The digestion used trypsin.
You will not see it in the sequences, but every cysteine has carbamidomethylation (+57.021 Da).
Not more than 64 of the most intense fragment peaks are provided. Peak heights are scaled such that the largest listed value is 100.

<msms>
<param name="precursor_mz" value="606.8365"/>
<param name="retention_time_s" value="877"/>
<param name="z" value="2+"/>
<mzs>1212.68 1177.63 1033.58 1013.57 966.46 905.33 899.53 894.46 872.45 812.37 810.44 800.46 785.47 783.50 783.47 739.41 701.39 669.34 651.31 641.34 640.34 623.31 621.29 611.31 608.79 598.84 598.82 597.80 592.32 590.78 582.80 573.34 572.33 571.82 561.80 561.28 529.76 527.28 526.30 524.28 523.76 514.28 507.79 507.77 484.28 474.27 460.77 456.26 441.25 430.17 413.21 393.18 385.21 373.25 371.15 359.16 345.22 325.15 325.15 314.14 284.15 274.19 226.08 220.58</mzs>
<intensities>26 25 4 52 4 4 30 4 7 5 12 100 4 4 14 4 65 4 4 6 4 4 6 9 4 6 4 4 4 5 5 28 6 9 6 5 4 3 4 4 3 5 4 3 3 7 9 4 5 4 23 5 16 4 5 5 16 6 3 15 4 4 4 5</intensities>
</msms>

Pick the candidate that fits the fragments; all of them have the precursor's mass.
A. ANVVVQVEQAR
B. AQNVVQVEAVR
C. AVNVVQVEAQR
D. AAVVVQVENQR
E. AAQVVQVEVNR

B

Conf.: 99%
Peak annotations: y7 (800.46), y6 (701.39), y9 (1013.57), y8 (899.53), y5 (573.34), p (1212.68), b4 (413.21), y3 (345.22), b3 (314.14), y4 (474.27), internal QNVV (441.25), y2 (274.19), b6 (640.34), b6-17 (623.31), b7 (739.41), y4-18 (456.26)